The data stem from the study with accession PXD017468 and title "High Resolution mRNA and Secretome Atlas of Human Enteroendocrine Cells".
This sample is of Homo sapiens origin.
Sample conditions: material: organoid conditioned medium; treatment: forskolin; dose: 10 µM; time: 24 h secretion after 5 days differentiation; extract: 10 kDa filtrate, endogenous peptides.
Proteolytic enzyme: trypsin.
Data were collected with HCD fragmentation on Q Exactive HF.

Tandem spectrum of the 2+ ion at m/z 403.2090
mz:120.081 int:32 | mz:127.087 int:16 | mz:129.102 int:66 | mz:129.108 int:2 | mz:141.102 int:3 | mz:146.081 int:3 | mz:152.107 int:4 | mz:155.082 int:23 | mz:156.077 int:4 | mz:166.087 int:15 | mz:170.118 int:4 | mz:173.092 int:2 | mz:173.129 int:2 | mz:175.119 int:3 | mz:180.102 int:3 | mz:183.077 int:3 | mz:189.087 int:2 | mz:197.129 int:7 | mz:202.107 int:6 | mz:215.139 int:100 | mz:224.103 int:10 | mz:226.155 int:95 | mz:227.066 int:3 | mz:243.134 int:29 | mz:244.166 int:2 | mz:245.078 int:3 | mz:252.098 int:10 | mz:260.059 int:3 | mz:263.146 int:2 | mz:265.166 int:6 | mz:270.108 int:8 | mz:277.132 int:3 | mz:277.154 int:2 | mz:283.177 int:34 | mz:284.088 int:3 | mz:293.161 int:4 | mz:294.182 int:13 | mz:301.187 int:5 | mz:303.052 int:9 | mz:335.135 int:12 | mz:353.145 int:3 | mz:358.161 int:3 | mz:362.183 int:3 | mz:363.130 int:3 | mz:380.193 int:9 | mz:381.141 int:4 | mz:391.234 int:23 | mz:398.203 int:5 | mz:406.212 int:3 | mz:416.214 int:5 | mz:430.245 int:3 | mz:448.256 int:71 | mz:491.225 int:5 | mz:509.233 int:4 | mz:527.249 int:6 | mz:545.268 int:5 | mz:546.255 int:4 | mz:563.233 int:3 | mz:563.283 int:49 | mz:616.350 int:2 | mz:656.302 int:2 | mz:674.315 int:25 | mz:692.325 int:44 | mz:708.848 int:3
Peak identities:
ion	m/z
y1 +F	166.087
y2 +K	294.182
y3 +P	391.234
y4 +G	448.256
y5 +D	563.283
y6 +E	692.325
b2 +LE	243.134
b3 +D	358.161
y2-17	277.154
y4-18	430.245
y5-18	545.268
y5-17	546.255
y6-18	674.315
a2	215.139
int GP-28	127.087
int GP	155.082
int PK	226.155
int ED-18	227.066
int ED	245.078
int DGP	270.108
int GPK	283.177
int DGPK	398.203
immonium F	120.081
First choice: LEDGPKF
How sure: confident
Formula: C37H56N8O12; Monoisotopic mass: 804.4018 Da; Explained intensity: 72%; Backbone bonds with an ion: 6 of 6; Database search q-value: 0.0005; Observed mass: 804.403 Da; Order not fixed by the main ion series: none